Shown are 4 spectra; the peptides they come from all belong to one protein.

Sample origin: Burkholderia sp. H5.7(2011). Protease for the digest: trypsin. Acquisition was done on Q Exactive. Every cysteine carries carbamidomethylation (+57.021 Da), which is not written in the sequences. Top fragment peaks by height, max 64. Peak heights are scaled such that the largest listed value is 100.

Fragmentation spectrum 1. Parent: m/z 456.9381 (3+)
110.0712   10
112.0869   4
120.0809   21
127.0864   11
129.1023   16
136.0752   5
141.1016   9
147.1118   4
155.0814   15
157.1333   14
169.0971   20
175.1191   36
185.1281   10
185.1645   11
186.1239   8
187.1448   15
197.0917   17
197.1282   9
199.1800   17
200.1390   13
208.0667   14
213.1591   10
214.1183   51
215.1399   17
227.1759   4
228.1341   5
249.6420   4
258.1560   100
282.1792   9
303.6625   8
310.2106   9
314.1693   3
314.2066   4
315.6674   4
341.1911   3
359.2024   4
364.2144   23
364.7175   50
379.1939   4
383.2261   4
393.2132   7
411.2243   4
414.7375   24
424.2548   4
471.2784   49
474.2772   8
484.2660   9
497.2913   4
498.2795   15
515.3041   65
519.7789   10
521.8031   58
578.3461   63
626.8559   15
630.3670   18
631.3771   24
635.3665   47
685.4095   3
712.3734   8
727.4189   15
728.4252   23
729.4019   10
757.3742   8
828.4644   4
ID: VNLTLVVDPSRR (very high, 99%)
Fragment annotation:
258.1560: y_4^2
515.3041: y_4
578.3461: y_10^2
521.8031: y_9^2
214.1183: b_2
471.2784: y_8^2
635.3665: y_11^2
175.1191: y_1
414.7375: y_7^2
197.0917: b_2-NH3
215.1399: LT internal
498.2795: y_4-NH3
187.1448: LT-CO internal
626.8559: y_11-NH3^2
200.1390: NL-CO internal
185.1645: LV-CO internal
729.4019: y_6
213.1591: LV internal
197.1282: LT-H2O internal
712.3734: y_6-NH3
186.1239: a_2
228.1341: NL internal
411.2243: b_4-NH3
112.0869: immonium R-NH3
497.2913: y_4-H2O
249.6420: y_4-NH3^2
315.6674: y_5^2
828.4644: y_7
314.2066: TLV internal
341.1911: PSR internal
314.1693: VVD internal

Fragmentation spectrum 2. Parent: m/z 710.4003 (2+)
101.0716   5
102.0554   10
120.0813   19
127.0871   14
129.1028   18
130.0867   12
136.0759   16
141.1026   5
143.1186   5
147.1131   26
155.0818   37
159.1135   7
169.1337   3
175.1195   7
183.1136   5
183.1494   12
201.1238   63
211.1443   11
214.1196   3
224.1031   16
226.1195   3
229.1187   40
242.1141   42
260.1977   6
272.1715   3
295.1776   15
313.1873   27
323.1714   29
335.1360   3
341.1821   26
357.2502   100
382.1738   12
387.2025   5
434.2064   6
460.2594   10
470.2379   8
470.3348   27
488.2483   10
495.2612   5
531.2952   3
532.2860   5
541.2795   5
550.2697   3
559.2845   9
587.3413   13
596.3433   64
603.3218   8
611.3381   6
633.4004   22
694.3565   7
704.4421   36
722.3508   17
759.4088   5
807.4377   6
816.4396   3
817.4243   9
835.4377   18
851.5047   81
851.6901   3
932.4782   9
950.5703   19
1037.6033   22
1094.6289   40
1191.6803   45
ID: VEPGSVFAYLPIK (very high, 99%)
Fragment annotation:
357.2502: y_3
851.5047: y_7
596.3433: y_11^2
201.1238: a_2
1191.6803: y_11
242.1141: PGS internal
1094.6289: y_10
229.1187: b_2
155.0818: PG internal
704.4421: y_6
470.3348: y_4
147.1131: y_1
341.1821: PGSV internal
1037.6033: y_9
633.4004: y_5
120.0813: immonium F
950.5703: y_8
129.1028: y_1-H2O
136.0759: immonium Y
224.1031: PGS-H2O internal
127.0871: PG-CO internal
587.3413: y_11-H2O^2
183.1494: LP-CO internal
382.1738: FAY internal
130.0867: y_1-NH3
211.1443: LP internal
488.2483: PGSVF internal
102.0554: immonium E
559.2845: PGSVFA internal
260.1977: y_2
495.2612: FAYL internal

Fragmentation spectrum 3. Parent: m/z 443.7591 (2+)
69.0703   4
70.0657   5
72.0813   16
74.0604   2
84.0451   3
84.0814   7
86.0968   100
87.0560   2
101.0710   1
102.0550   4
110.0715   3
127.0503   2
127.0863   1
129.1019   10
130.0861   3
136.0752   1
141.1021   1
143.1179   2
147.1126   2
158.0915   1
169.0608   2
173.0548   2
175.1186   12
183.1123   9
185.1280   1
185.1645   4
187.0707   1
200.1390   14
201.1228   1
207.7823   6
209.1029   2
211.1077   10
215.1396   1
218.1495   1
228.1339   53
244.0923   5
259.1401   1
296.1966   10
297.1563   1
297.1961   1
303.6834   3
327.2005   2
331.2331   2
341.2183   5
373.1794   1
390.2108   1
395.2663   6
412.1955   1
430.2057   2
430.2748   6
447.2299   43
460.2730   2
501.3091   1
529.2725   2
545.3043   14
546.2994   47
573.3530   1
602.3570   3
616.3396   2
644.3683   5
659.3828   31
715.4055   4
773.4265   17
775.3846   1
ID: INIVGNTR (very high, 99%)
Fragment annotation:
86.0968: immonium L/I
228.1339: b_2
546.2994: y_5
447.2299: y_4
659.3828: y_6
773.4265: y_7
72.0813: immonium V
200.1390: a_2
175.1186: y_1
211.1077: b_2-NH3
341.2183: b_3
87.0560: immonium N
74.0604: immonium T
529.2725: y_5-NH3
327.2005: NIV internal
430.2057: y_4-NH3
390.2108: y_3
158.0915: y_1-NH3
259.1401: y_2-NH3
373.1794: y_3-NH3

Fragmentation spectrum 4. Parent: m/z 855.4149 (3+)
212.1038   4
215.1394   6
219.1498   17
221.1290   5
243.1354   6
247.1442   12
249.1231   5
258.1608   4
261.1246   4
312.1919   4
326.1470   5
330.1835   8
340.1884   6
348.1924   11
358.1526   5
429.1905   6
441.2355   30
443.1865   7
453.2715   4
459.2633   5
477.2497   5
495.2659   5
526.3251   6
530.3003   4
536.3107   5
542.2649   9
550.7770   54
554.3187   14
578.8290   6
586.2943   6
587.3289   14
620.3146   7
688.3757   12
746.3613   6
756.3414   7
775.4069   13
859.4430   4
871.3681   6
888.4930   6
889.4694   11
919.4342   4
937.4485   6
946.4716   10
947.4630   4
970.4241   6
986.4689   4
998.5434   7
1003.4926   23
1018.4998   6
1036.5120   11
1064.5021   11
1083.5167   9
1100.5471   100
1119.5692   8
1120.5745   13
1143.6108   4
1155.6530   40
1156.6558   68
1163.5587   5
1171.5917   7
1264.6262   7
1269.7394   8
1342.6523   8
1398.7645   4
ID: VFTFVDGGNVWGNAPGGNSTGANGLR (very high, 99%)
Fragment annotation:
1100.5471: y_12
550.7770: y_12^2
1003.4926: y_11
219.1498: a_2
587.3289: y_6
775.4069: y_8
688.3757: y_7
247.1442: b_2
348.1924: b_3
1036.5120: b_10
946.4716: y_10
1083.5167: y_12-NH3
542.2649: y_12-NH3^2
330.1835: b_3-H2O
1342.6523: y_15
1171.5917: y_13
586.2943: y_13^2
1018.4998: b_10-H2O
429.1905: WGNA internal
937.4485: b_9
249.1231: FT internal
459.2633: y_4
477.2497: b_4-H2O
221.1290: FT-CO internal
495.2659: b_4
326.1470: PGGN internal
358.1526: WGN internal
530.3003: y_5
212.1038: PGG internal
919.4342: b_9-H2O
986.4689: y_11-NH3

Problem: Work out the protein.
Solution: Outer membrane protein assembly factor BamA (bamA, A0A102YC46, Burkholderia ubonensis).

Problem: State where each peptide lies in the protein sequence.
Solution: VEPGSVFAYLPIK (44-56), VNLTLVVDPSRR (342-353), INIVGNTR (359-366), VFTFVDGGNVWGNAPGGNSTGANGLR (701-726).

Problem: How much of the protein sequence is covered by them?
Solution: 59 of 769 amino acid residues (8%).